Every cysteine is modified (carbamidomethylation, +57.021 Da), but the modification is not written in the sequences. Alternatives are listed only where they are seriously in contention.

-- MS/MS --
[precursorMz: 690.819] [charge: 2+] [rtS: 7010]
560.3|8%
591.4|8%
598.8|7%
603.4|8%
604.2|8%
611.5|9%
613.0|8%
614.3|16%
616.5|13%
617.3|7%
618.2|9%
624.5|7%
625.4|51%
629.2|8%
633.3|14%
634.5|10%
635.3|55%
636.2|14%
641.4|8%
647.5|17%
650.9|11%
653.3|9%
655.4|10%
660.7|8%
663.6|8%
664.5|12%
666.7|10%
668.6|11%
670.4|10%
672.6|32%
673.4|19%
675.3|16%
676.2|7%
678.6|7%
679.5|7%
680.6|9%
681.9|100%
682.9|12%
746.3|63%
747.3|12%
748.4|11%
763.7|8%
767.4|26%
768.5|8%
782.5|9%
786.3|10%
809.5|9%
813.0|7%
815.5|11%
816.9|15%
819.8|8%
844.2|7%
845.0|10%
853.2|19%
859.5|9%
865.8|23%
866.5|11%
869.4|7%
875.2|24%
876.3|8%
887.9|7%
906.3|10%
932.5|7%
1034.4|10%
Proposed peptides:
1. CLPDFICQNTL	likely
Observed mass: 1379.623 Da
Identified fragments: 635.3 y5, 633.3 b5, 746.3 b6, 906.3 b7, 1034.4 b8, 681.9 precursor-H2O^2, 636.2 y5 M+1, 747.3 b6 M+1

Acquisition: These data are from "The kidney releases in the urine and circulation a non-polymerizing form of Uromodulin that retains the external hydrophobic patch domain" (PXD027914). Sampled organism(s): Homo sapiens. Conditions of this sample: method: Orbitrap Fusion Lumos, chymotrypsin digest, CID. Enzyme: chymotrypsin. Fragment ions were generated by CID. The fragment scans are low resolution (about ±0.5 m/z).